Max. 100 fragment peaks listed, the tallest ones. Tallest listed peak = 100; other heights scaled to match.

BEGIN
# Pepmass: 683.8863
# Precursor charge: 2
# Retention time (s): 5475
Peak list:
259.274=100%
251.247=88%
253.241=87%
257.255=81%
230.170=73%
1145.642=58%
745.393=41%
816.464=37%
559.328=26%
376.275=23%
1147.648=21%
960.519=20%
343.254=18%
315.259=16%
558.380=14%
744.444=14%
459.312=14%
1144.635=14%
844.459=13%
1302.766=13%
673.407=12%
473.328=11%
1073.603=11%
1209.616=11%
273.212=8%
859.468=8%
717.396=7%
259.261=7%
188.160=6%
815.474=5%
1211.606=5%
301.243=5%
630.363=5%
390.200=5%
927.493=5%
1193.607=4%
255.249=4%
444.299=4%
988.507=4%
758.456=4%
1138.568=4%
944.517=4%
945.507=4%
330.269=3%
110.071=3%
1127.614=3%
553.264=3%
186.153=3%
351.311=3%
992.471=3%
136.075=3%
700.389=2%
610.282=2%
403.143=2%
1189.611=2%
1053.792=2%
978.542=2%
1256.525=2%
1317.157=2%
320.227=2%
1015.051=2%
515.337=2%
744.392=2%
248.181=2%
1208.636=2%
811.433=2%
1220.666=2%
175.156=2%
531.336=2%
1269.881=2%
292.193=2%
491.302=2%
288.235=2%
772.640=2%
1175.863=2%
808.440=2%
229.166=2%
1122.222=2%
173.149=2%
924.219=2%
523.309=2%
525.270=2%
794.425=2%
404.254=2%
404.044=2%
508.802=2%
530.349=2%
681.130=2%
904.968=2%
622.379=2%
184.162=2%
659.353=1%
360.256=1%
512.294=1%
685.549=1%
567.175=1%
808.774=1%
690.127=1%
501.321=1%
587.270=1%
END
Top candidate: [TMT6plex]-LTDADVM[Oxidation]K[TMT6plex] - very likely
Modifications: a TMT 6/10/11-plex tag on the N-terminus, oxidation on M7 and a TMT 6/10/11-plex tag on K8
Formula: C53[13C]8H105N11[15N]2O19S
Calculated mass: 1365.7579 Da
Error: +0.1 ppm
Backbone bonds with an ion: 7 of 7
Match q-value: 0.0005
Protein match: ATP synthase subunit alpha (MGAL_10B056553, A0A8B6CRC1)
Residues: 261-268
Organism: Mytilus galloprovincialis
Stretches of unproven order: none
Marked peaks:
| m/z | ion |
|---|---|
| 230.17 | intact tag |
| 315.26 | a1 |
| 343.25 | b1 |
| 376.28 | y1 |
| 444.30 | b2 |
| 459.31 | y2-CH4SO |
| 523.31 | y2 |
| 531.34 | a3 |
| 558.38 | y3-CH4SO |
| 559.33 | b3 |
| 622.38 | y3 |
| 630.36 | b4 |
| 673.41 | y4-CH4SO |
| 717.40 | a5 |
| 744.44 | y5-CH4SO |
| 745.39 | b5 |
| 808.44 | y5 |
| 816.46 | a6 |
| 844.46 | b6 |
| 859.47 | y6-CH4SO |
| 927.49 | b7-CH4SO |
| 960.52 | y7-CH4SO |

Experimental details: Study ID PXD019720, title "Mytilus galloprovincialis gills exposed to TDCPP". Sample species: Mytilus galloprovincialis. Conditions of this sample: run type: fraction series; material: gills; mixed conditions: control, solvent control (acetone) and TDCPP 10 µg/L at 7 and 28 days; extract: high pH reversed-phase peptide fraction; fraction: fraction 4. Digested with trypsin. The measurements were made on LTQ Orbitrap Elite.